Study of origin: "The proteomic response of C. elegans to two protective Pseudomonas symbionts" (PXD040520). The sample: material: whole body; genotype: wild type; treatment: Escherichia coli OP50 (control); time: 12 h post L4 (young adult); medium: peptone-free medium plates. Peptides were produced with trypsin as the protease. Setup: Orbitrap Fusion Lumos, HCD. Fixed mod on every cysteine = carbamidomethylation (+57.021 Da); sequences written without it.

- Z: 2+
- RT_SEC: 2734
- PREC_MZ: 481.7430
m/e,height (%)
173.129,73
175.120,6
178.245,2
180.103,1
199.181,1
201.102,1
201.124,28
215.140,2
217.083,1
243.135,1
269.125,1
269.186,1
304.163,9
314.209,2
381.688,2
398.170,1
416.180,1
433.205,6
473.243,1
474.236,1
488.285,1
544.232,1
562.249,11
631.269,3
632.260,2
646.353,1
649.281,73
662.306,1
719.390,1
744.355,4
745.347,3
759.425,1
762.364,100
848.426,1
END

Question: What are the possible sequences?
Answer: SIISEEER [very high]

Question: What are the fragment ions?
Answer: y6 = 762.364, a2 = 173.129, y5 = 649.281, b2 = 201.124, y4 = 562.249, y2 = 304.163, y3 = 433.205, y1 = 175.120, y6-H2O = 744.355, y5-H2O = 631.269, y5-NH3 = 632.260, b3 = 314.209, y6²⁺ = 381.688, internal SE = 217.083, y3-NH3 = 416.180

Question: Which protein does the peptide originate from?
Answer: Nucleolin homolog 1 (nucl-1, O45181), residues 538 to 545.